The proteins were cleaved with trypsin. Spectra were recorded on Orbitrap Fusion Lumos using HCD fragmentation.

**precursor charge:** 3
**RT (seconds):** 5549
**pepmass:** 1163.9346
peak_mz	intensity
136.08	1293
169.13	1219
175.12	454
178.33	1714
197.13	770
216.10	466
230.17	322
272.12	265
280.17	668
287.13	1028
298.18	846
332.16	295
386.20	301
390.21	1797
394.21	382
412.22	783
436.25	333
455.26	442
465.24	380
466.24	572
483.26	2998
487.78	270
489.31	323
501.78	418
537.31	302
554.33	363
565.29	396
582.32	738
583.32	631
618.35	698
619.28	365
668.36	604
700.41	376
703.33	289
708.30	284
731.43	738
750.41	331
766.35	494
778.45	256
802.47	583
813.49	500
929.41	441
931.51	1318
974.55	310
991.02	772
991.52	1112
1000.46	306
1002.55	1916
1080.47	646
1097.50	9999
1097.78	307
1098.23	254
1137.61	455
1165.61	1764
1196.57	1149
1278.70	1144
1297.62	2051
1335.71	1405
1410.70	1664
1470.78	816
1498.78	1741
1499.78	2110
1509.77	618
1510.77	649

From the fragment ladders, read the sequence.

For precursor m/z 1163.9346 and charge 3+: neutral mass 3488.782 Da.

Reading the y ions from the C-terminus, with water plus a proton (19.018) as the start:
y1 175.12: +156.10 = R
y3 390.21: +215.09 = a gap that could be N + T, or Q + S
y5 619.28: +229.07 = a gap that could be D + N
y6 766.35: +147.07 = F
y7 929.41: +163.06 = Y
y8 1000.46: +71.05 = A
y9 1097.50: +97.04 = P
y10 1196.57: +99.07 = V
y11 1297.62: +101.05 = T
y12 1410.70: +113.08 = L/I
y13 1509.77: +99.07 = V
What is left from the last y ion to MH+: 1980.02 = residues left unassigned

b ladder, read from the N-terminal end, beginning with a proton (1.007):
b2 489.31: +488.30 = a gap that could be K(+229.16) + M
b3 618.35: +129.04 = E
b4 731.43: +113.08 = L/I
b5 802.47: +71.04 = A
b6 931.51: +129.04 = E
b7 1002.55: +71.04 = A
b8 1165.61: +163.06 = Y
b9 1278.70: +113.09 = L/I
b10 1335.71: +57.01 = G
b11 1498.78: +163.07 = Y

Joining the ladders at b 1498.78 and y 1509.77: 482.25 = residues left unassigned

That gives [488.30 Da]ELAEAYLGY[482.25 Da]VLTVPAYF[229.07 Da][215.09 Da]R; these steps do not settle the rest. L stands for leucine or isoleucine, which have the same mass.

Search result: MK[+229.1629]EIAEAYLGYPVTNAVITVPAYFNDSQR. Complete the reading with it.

488.30 = MK[+229.1629] (calculated 488.298)
482.25 = PVTNA (calculated 482.249)
229.07 = ND (calculated 229.070)
215.09 = SQ (calculated 215.091)
Whole peptide: calculated 3488.785 Da, measured 3488.782.

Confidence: 98%
Fragment ions:
Y immonium: 136.08
int PV-CO: 169.13
y1: 175.12
int PV: 197.13
int TN: 216.10
tag ion: 230.17
int AEA: 272.12
int PVT-H2O: 280.17
int TNA: 287.13
int PVT: 298.18
int PAY: 332.16
int VTNA: 386.20
y3: 390.21
int PVTN: 412.22
int PVTNA: 483.26
b2: 489.31
b7^2: 501.78
int PVTNAV: 582.32
b8^2: 583.32
b3: 618.35
y5: 619.28
b10^2: 668.36
int PAYFND: 708.30
b4: 731.43
y6: 766.35
b5: 802.47
y7: 929.41
b6: 931.51
a7: 974.55
b16^2: 991.02
b16^2+i: 991.52
y8: 1000.46
b7: 1002.55
y9-NH3: 1080.47
y9: 1097.50
a8: 1137.61
b8: 1165.61
y10: 1196.57
b9: 1278.70
y11: 1297.62
b10: 1335.71
y12: 1410.70
a11: 1470.78
b11: 1498.78
b11+i: 1499.78
y13: 1509.77
y13+i: 1510.77